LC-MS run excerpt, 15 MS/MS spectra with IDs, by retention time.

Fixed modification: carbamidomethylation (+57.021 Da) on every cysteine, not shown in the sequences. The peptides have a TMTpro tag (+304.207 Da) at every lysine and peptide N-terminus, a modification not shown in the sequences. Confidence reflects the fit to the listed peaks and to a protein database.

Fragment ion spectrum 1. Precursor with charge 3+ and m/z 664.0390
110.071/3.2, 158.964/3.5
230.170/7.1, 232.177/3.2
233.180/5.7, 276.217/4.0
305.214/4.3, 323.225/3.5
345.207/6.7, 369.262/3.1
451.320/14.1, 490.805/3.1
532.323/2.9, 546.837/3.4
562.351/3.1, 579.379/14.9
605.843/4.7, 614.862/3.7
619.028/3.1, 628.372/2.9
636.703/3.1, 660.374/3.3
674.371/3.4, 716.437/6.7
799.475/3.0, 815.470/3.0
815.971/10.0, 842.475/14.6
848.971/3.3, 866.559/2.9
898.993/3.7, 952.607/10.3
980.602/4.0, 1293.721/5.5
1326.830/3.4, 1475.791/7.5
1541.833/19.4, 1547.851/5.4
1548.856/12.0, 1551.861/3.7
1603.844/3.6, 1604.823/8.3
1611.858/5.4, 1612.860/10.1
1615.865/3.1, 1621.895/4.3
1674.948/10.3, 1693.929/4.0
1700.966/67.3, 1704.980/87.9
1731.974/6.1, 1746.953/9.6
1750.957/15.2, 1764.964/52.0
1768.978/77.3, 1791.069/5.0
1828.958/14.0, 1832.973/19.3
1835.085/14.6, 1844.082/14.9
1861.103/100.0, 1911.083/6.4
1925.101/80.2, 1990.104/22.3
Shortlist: {"KENM[Oxidation]M[Oxidation]HQK": "90%"}
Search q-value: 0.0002
Peaks accounted for: 1990.104 [precursor] | 579.379 [y2] | 451.320 [y1] | 952.607 [a3] | 1475.791 [b7-CH4SO] | 716.437 [y3] | 305.214 [intact tag] | 980.602 [b3] | 110.071 [H immonium] | 369.262 [b1++] | 490.805 [b3++] | 562.351 [y2-NH3] | 799.475 [y4-CH4SO] | 866.559 [b2]

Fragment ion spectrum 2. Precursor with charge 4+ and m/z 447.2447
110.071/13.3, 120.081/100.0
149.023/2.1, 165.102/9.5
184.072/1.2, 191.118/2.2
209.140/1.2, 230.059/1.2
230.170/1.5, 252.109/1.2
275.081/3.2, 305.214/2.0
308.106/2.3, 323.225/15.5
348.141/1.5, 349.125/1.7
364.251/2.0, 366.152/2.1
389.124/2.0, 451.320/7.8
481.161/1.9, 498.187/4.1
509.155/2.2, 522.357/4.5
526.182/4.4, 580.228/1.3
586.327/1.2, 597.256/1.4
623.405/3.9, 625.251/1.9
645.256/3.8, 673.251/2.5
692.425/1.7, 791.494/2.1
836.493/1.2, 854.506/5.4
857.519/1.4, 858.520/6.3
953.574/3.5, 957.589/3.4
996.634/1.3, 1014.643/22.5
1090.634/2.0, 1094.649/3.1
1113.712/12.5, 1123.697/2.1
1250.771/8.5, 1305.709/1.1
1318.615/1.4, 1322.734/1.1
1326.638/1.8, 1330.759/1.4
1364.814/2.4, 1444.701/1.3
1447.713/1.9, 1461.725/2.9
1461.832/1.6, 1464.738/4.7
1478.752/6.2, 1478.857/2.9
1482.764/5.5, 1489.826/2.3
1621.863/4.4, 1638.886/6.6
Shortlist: {"FCNNHVSTAK": "90%"}
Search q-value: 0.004
Peaks accounted for: 120.081 [F immonium] | 110.071 [H immonium] | 451.320 [y1] | 522.357 [y2] | 526.182 [CNNH internal] | 623.405 [y3] | 275.081 [CN internal] | 791.494 [y5-H2O] | 366.152 [NNH internal] | 389.124 [CNN internal] | 305.214 [intact tag] | 692.425 [y4-H2O] | 1318.615 [b9-NH3] | 252.109 [NH internal]

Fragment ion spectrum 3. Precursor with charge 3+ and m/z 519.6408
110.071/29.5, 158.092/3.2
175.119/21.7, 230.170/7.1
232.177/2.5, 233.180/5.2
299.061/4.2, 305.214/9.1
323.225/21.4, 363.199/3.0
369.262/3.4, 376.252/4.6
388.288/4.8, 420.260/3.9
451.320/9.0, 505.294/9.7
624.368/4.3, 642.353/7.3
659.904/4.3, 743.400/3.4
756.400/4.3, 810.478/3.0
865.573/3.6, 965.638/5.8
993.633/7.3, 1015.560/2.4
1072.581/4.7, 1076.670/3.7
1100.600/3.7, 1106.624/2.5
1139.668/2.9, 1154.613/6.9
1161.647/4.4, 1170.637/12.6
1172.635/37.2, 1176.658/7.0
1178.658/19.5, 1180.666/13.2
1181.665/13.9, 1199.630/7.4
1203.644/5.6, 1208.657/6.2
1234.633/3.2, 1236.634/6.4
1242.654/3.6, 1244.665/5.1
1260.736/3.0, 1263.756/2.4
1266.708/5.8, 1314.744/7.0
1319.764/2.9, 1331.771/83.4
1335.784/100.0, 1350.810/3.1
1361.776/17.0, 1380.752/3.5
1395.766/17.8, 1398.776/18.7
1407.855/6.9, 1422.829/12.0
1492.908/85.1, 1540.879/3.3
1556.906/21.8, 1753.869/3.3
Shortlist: {"KQQM[Oxidation]LER": "90%"}
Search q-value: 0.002 | Taxon: Rattus norvegicus
Peaks accounted for: 1556.906 [precursor] | 175.119 [y1] | 305.214 [intact tag] | 993.633 [b3] | 965.638 [a3] | 756.400 [y6-CH4SO] | 1076.670 [b4-CH4SO] | 865.573 [b2] | 369.262 [b1++] | 158.092 [y1-NH3]

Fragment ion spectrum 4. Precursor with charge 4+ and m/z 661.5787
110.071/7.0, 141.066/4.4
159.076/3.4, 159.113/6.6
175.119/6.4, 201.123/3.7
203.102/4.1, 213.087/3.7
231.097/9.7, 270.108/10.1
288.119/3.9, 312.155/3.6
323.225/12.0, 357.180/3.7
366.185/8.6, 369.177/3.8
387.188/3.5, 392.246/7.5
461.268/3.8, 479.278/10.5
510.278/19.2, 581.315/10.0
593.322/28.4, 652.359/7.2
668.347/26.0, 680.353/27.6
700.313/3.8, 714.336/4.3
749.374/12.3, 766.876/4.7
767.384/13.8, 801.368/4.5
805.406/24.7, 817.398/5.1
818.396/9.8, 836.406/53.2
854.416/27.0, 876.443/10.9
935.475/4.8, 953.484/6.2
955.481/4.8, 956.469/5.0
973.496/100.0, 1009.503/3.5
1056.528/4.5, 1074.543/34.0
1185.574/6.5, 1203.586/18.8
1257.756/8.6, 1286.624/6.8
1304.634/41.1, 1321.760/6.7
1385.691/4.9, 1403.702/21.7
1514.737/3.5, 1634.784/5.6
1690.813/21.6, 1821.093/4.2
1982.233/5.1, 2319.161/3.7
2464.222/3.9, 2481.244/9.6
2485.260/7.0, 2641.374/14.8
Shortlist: {"SSNSSSVGTEVTETPAHSAPHTR": "99%"}
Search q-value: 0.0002
Peaks accounted for: 973.496 [y9] | 836.406 [b6-H2O] | 1304.634 [y12] | 1074.543 [y10] | 593.322 [b3] | 680.353 [b4] | 854.416 [b6] | 668.347 [y6] | 805.406 [y7] | 1403.702 [y13] | 1690.813 [y16] | 510.278 [y4] | 1203.586 [y11] | 767.384 [b5] | 749.374 [b5-H2O] | 876.443 [y8] | 479.278 [b2] | 270.108 [GTE-H2O internal] | 581.315 [y5] | 231.097 [TE internal] | 392.246 [b1] | 652.359 [a4] | 110.071 [H immonium] | 1286.624 [y12-H2O] | 1185.574 [y11-H2O] | 175.119 [y1] | 953.484 [b7] | 817.398 [y15++] | 956.469 [y9-NH3] | 1385.691 [y13-H2O] | 935.475 [b7-H2O] | 955.481 [y9-H2O] | 766.876 [y14++] | 1056.528 [y10-H2O] | 141.066 [GT-H2O internal] | 203.102 [TE-CO internal] | 288.119 [GTE internal] | 461.268 [b2-H2O] | 201.123 [VT internal] | 213.087 [TE-H2O internal] | 387.188 [VGTE internal] | 1514.737 [y14-H2O] | 159.076 [GT internal]

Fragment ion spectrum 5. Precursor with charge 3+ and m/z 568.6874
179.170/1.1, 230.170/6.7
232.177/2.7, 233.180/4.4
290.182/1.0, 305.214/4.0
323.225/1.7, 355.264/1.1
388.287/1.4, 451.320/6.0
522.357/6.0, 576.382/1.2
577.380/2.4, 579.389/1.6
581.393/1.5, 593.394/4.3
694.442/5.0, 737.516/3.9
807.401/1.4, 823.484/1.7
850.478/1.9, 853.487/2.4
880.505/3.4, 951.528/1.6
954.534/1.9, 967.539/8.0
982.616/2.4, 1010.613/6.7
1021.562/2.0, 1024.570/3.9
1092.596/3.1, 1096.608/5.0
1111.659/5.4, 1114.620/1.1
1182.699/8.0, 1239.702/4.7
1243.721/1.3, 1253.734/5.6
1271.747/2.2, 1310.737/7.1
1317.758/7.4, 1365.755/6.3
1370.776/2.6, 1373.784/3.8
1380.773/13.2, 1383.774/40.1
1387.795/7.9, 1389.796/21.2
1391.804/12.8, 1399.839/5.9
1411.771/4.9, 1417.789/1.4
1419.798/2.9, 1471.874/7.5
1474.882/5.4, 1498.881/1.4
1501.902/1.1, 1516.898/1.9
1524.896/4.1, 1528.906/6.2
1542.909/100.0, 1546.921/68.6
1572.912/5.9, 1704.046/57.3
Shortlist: {"KSGETAAK": "90%"}
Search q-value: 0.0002 | Taxon: Rattus norvegicus
Peaks accounted for: 1704.046 [precursor] | 967.539 [y7] | 1182.699 [b6] | 1010.613 [b4] | 451.320 [y1] | 522.357 [y2] | 1253.734 [b7] | 1111.659 [b5] | 694.442 [y4] | 593.394 [y3] | 305.214 [intact tag] | 737.516 [b1] | 880.505 [y6] | 982.616 [a4] | 823.484 [y5]

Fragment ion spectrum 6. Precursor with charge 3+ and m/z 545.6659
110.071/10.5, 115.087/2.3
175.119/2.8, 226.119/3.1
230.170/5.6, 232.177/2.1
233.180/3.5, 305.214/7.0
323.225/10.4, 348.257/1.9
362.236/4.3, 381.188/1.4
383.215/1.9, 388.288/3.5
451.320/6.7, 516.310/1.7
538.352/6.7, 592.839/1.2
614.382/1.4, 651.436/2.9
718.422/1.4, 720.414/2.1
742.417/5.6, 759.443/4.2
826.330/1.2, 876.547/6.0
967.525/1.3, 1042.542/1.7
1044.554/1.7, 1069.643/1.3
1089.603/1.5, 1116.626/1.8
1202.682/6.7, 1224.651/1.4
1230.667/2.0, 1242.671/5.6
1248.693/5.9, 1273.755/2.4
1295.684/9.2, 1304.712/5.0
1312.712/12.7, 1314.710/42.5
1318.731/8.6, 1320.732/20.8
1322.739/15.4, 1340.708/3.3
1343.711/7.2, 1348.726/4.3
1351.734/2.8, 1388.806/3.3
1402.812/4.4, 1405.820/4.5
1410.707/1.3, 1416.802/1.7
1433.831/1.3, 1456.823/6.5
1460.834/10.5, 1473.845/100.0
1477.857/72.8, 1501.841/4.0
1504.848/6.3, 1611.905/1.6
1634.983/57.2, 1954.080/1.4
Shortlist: {"GPGSRPQISK": "90%"}
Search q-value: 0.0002
Peaks accounted for: 1634.983 [precursor] | 305.214 [intact tag] | 451.320 [y1] | 538.352 [y2] | 876.547 [y5] | 742.417 [b5-NH3] | 362.236 [b1] | 759.443 [b5] | 651.436 [y3] | 1273.755 [y9] | 516.310 [b3] | 967.525 [b7-NH3] | 592.839 [b9++]

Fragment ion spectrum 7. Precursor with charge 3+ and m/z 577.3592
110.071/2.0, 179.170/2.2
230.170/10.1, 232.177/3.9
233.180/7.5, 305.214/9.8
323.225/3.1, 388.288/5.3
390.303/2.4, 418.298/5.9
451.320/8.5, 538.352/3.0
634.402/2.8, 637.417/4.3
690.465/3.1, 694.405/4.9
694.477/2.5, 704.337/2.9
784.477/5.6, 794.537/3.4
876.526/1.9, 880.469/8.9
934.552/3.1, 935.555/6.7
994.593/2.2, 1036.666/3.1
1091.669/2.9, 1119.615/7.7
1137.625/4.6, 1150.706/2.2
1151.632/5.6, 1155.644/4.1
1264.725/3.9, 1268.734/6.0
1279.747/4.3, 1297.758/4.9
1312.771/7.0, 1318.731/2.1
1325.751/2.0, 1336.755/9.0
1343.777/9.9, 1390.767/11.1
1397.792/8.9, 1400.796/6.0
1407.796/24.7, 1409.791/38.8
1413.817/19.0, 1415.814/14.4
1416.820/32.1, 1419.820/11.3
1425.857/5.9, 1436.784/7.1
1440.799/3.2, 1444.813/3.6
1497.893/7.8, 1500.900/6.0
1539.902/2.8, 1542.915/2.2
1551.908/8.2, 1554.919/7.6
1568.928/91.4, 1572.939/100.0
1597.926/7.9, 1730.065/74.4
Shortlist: {"LKGENEK": "90%"}
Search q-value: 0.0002
Peaks accounted for: 1730.065 [precursor] | 305.214 [intact tag] | 880.469 [y5] | 451.320 [y1] | 1312.771 [y6] | 418.298 [b1] | 694.405 [y3] | 1279.747 [b6] | 1036.666 [b4] | 390.303 [a1] | 1150.706 [b5]

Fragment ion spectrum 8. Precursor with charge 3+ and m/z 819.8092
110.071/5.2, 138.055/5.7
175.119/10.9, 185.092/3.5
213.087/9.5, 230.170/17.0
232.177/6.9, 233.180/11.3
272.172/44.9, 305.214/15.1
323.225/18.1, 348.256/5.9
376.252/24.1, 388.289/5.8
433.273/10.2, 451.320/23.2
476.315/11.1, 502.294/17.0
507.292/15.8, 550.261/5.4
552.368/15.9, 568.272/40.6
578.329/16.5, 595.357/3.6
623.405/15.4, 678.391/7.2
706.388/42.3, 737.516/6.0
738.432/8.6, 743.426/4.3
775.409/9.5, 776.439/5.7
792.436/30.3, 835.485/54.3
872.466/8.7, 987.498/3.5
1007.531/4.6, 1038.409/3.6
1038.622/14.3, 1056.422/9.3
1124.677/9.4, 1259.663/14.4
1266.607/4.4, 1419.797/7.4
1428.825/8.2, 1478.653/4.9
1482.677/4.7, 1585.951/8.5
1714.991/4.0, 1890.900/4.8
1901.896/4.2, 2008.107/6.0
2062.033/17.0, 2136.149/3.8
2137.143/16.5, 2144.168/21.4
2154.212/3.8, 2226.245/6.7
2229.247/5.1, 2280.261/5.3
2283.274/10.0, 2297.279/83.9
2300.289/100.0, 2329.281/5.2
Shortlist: {"KWDKDEYEK": "90%"}
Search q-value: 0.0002 | Taxon: Rattus norvegicus
Peaks accounted for: 451.320 [y1] | 305.214 [intact tag] | 1038.622 [b3] | 872.466 [y4] | 1585.951 [b5] | 1419.797 [y6] | 737.516 [b1] | 743.426 [y3] | 1714.991 [b6] | 987.498 [y5]

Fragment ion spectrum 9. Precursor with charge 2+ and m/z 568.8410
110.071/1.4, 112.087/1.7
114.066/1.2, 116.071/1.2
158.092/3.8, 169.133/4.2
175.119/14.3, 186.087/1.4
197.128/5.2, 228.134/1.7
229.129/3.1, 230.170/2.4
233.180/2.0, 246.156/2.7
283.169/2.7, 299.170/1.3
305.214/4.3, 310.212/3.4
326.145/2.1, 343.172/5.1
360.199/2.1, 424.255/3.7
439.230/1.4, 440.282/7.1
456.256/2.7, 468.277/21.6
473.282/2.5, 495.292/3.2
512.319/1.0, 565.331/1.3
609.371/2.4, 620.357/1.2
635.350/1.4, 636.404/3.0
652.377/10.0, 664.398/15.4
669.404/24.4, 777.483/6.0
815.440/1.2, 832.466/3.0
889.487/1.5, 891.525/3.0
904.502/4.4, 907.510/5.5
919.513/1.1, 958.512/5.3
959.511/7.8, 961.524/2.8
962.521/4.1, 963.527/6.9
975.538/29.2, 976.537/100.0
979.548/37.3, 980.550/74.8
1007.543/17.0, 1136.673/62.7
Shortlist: {"YPVLNAR": "99%"}
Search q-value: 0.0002 | Taxon: Rattus norvegicus
Peaks accounted for: 1136.673 [precursor] | 669.404 [y6] | 468.277 [b1] | 664.398 [b3] | 175.119 [y1] | 652.377 [y6-NH3] | 440.282 [a1] | 777.483 [b4] | 343.172 [y3-NH3] | 305.214 [intact tag] | 158.092 [y1-NH3] | 424.255 [PVLN internal] | 310.212 [PVL internal] | 495.292 [PVLNA internal] | 229.129 [y2-NH3] | 891.525 [b5] | 636.404 [a3] | 456.256 [y4-NH3] | 246.156 [y2] | 473.282 [y4] | 360.199 [y3] | 112.087 [R-NH3 immonium] | 299.170 [LNA internal] | 565.331 [b2]

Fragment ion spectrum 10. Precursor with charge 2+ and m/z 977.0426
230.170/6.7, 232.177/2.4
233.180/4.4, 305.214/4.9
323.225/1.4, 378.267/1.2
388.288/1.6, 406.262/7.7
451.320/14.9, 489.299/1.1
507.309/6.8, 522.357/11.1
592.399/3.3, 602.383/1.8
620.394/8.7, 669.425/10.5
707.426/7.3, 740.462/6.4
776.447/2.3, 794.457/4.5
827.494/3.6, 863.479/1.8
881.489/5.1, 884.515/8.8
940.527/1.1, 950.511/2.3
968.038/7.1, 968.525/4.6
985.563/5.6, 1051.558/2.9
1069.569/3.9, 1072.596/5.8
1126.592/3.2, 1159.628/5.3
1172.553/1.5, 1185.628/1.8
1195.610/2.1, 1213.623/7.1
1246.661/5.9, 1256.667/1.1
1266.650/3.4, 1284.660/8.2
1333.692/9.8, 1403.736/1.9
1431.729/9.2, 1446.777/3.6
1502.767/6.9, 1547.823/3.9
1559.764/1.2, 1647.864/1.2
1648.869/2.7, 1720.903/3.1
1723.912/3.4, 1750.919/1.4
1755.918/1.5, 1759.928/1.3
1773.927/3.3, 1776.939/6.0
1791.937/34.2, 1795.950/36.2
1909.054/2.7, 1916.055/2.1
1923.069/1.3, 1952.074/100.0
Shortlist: {"TTLSSSSTGSAFAK": "99%"}
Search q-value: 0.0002 | Taxon: Rattus norvegicus
Peaks accounted for: 451.320 [y1] | 522.357 [y2] | 669.425 [y3] | 1333.692 [y11] | 1431.729 [b12] | 884.515 [y6] | 620.394 [b3] | 1284.660 [b11] | 406.262 [b1] | 707.426 [b4] | 968.038 [precursor-H2O++] | 1213.623 [b10] | 1502.767 [b13] | 507.309 [b2] | 740.462 [y4] | 1246.661 [y10] | 1072.596 [y8] | 985.563 [y7] | 1159.628 [y9] | 881.489 [b6] | 305.214 [intact tag] | 968.525 [b7] | 794.457 [b5] | 1547.823 [y13] | 1069.569 [b8] | 827.494 [y5] | 1446.777 [y12] | 1266.650 [b11-H2O] | 592.399 [a3] | 1126.592 [b9] | 1051.558 [b8-H2O] | 950.511 [b7-H2O] | 776.447 [b5-H2O] | 1195.610 [b10-H2O] | 1403.736 [a12] | 602.383 [b3-H2O] | 863.479 [b6-H2O] | 1185.628 [a10] | 378.267 [a1] | 489.299 [b2-H2O] | 940.527 [a7] | 1256.667 [a11]

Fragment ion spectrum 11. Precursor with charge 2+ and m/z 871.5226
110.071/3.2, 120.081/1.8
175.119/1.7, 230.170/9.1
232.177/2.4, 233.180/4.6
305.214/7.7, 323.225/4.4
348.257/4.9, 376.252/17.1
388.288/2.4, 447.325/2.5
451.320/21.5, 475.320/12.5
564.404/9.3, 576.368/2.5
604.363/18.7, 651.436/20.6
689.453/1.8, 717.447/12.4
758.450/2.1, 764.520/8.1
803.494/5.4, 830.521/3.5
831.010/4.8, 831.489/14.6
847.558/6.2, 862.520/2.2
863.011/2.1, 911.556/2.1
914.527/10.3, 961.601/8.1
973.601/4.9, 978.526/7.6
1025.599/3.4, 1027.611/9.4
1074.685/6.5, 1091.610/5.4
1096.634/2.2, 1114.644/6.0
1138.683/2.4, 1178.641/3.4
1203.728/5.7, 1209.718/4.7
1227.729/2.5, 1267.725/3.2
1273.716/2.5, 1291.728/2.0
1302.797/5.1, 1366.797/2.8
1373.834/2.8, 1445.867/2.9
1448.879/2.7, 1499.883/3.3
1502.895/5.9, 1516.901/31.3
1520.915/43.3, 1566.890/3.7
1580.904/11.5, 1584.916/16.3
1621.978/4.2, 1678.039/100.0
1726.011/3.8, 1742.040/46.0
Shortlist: {"AVELNM[Oxidation]ISLK": "99%"}
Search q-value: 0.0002
Peaks accounted for: 1742.040 [precursor] | 451.320 [y1] | 651.436 [y3] | 604.363 [b3] | 376.252 [b1] | 831.489 [b5] | 475.320 [b2] | 717.447 [b4] | 914.527 [b6-CH4SO] | 1027.611 [b7-CH4SO] | 564.404 [y2] | 961.601 [y6-CH4SO] | 764.520 [y4] | 305.214 [intact tag] | 978.526 [b6] | 1074.685 [y7-CH4SO] | 847.558 [y5-CH4SO] | 1114.644 [b8-CH4SO] | 1203.728 [y8-CH4SO] | 1091.610 [b7] | 803.494 [a5] | 1302.797 [y9-CH4SO] | 348.257 [a1] | 1178.641 [b8] | 1025.599 [y6] | 1267.725 [y8] | 1366.797 [y9] | 576.368 [a3] | 447.325 [a2] | 1227.729 [b9-CH4SO] | 1273.716 [b9-H2O] | 1138.683 [y7] | 862.520 [precursor-H2O++] | 863.011 [precursor-NH3++] | 911.556 [y5] | 1291.728 [b9] | 689.453 [a4]

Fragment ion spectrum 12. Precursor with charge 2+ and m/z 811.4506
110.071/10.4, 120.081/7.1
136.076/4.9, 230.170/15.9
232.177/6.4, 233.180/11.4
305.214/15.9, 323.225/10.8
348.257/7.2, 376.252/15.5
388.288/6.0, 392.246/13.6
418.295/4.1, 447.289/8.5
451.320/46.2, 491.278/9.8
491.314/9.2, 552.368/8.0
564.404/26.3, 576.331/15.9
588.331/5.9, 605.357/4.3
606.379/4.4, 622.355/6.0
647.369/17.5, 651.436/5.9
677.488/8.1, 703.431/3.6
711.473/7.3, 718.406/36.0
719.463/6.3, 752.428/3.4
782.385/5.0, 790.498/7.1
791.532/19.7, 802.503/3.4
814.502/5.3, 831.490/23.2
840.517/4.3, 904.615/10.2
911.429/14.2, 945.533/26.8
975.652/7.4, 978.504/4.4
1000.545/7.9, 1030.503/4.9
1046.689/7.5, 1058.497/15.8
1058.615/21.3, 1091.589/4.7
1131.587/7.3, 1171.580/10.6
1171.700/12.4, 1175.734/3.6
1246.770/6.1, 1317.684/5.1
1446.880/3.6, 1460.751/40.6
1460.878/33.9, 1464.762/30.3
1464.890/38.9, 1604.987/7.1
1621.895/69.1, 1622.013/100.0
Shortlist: {"SVMCEFLK": "99%"}
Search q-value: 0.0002 | Taxon: Rattus norvegicus
Peaks accounted for: 1621.895 [precursor] | 451.320 [y1] | 564.404 [y2] | 305.214 [intact tag] | 1058.497 [b6] | 911.429 [b5] | 392.246 [b1] | 1171.580 [b7] | 491.314 [b2] | 1000.545 [y5] | 711.473 [y3] | 1131.587 [y6] | 120.081 [F immonium] | 622.355 [b3] | 782.385 [b4] | 1030.503 [a6] | 840.517 [y4]

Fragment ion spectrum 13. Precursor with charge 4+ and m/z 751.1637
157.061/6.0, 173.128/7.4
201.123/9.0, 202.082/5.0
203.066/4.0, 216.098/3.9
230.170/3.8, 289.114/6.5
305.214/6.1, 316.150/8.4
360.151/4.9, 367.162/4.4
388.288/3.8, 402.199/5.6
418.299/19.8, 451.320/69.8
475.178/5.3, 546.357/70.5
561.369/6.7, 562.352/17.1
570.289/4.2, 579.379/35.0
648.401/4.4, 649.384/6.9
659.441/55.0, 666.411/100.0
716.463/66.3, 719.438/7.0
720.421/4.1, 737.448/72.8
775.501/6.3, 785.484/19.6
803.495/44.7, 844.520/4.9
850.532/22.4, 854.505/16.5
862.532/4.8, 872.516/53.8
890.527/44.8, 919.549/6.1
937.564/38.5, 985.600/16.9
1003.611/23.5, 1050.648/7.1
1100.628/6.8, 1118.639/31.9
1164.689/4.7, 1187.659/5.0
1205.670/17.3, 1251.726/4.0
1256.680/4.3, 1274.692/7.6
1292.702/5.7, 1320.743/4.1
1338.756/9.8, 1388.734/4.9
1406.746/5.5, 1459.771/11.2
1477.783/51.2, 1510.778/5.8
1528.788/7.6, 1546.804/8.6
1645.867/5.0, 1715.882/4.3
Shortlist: {"LQLGSSLDSSNASVSSNLSLASQK": "99%"}
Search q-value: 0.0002 | Taxon: Rattus norvegicus
Peaks accounted for: 666.411 [y3] | 737.448 [y4] | 546.357 [b2] | 451.320 [y1] | 716.463 [b4] | 659.441 [b3] | 872.516 [b6-H2O] | 1477.783 [b12] | 890.527 [b6] | 803.495 [b5] | 937.564 [y6] | 579.379 [y2] | 1118.639 [b8] | 1003.611 [b7] | 850.532 [y5] | 418.299 [b1] | 785.484 [b5-H2O] | 1205.670 [b9] | 562.352 [y2-NH3] | 985.600 [b7-H2O] | 1459.771 [b12-H2O] | 1338.756 [y10] | 201.123 [SL internal] | 1546.804 [b13-H2O] | 316.150 [SLD internal] | 1274.692 [b10-H2O] | 173.128 [SL-CO internal] | 1050.648 [y7] | 719.438 [y4-H2O] | 649.384 [y3-NH3] | 1100.628 [b8-H2O] | 561.369 [y2-H2O] | 289.114 [SSN internal] | 775.501 [a5] | 305.214 [intact tag] | 919.549 [y6-H2O] | 1292.702 [b10] | 402.199 [SSNL internal] | 1406.746 [b11] | 202.082 [SN internal] | 1187.659 [b9-H2O] | 1645.867 [b14-H2O] | 1388.734 [b11-H2O] | 360.151 [SSNA internal] | 862.532 [a6] | 1164.689 [y8] | 648.401 [y3-H2O] | 1320.743 [y10-H2O] | 720.421 [y4-NH3] | 1251.726 [y9] | 203.066 [DS internal] | 216.098 [SQ internal]

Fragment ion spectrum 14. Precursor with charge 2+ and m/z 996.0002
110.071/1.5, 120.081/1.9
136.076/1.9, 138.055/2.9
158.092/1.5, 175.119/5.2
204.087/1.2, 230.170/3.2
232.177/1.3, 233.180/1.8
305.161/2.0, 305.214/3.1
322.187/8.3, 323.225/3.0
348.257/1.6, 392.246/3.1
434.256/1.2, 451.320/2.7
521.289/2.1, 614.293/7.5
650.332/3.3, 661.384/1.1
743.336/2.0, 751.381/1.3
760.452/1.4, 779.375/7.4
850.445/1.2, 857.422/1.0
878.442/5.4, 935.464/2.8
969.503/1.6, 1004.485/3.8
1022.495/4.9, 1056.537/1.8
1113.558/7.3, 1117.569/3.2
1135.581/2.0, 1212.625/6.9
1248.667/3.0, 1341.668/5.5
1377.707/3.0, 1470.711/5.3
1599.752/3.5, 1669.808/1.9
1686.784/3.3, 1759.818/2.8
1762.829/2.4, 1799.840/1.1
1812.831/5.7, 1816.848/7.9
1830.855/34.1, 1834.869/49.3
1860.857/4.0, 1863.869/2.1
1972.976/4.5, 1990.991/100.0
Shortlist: {"SEEEVGSLIEYEFR": "99%"}
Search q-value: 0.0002 | Taxon: Rattus norvegicus
Peaks accounted for: 1990.991 [precursor] | 322.187 [y2] | 614.293 [y4] | 779.375 [b4] | 1113.558 [y9] | 1212.625 [y10] | 1341.668 [y11] | 878.442 [b5] | 1470.711 [y12] | 175.119 [y1] | 1022.495 [b7] | 1004.485 [b7-H2O] | 1599.752 [y13] | 650.332 [b3] | 1117.569 [b8-H2O] | 392.246 [b1] | 305.214 [intact tag] | 1248.667 [b9] | 1377.707 [b10] | 935.464 [b6] | 521.289 [b2] | 1135.581 [b8] | 743.336 [y5] | 305.161 [y2-NH3] | 1669.808 [b12] | 136.076 [Y immonium] | 120.081 [F immonium] | 1056.537 [y8] | 969.503 [y7] | 158.092 [y1-NH3] | 751.381 [a4] | 850.445 [a5]

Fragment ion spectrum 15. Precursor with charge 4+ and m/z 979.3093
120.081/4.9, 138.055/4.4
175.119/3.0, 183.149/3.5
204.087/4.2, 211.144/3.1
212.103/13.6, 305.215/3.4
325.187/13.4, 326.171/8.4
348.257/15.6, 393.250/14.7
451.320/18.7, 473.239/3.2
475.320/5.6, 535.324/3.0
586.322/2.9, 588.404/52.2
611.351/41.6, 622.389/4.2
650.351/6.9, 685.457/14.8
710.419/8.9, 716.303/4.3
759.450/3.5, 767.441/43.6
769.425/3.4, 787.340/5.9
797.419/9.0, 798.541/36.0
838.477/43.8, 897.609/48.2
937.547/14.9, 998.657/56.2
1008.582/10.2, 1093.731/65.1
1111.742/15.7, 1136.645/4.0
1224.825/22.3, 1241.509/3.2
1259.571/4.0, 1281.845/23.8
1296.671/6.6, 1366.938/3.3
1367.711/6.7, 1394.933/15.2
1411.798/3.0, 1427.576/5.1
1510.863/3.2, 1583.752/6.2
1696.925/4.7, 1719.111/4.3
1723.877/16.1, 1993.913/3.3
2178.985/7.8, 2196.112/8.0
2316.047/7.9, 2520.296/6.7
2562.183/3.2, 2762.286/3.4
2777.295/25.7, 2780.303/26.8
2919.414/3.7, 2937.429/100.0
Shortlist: {"GLLPLVTILGLPNLPIDFPTSAACQAVAGVCK": "99%"}
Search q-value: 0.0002
Peaks accounted for: 1093.731 [b8-H2O] | 998.657 [b7] | 588.404 [b3] | 897.609 [b6] | 838.477 [y5] | 767.441 [y4] | 611.351 [y2] | 798.541 [b5] | 1281.845 [b10] | 1224.825 [b9] | 451.320 [y1] | 1723.877 [y14] | 1111.742 [b8] | 1394.933 [b11] | 937.547 [y6] | 685.457 [b4] | 212.103 [PN internal] | 325.187 [LPN internal] | 1008.582 [y7] | 710.419 [y3] | 326.171 [PID internal] | 2196.112 [y18] | 650.351 [PNLPID internal] | 2520.296 [y21] | 1367.711 [y10] | 1296.671 [y9] | 475.320 [b2] | 120.081 [F immonium] | 1719.111 [b14] | 1136.645 [y8] | 183.149 [LP-CO internal] | 305.215 [intact tag] | 1366.938 [a11] | 473.239 [PIDF internal] | 211.144 [LP internal] | 535.324 [PNLPI internal]

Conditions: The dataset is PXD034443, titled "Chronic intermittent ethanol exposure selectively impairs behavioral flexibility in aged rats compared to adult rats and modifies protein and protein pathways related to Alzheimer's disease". The sample originates from Rattus norvegicus. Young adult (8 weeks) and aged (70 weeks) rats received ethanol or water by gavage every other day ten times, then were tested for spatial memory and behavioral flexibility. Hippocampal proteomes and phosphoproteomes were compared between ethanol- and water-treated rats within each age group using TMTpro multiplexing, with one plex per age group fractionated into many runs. Recorded for this sample: material: hippocampus; time: aged (70 weeks old at start); tmt mix: ethanol gavage and water gavage rats; fraction: 10. Digestion was done with trypsin. Acquired on Q Exactive HF.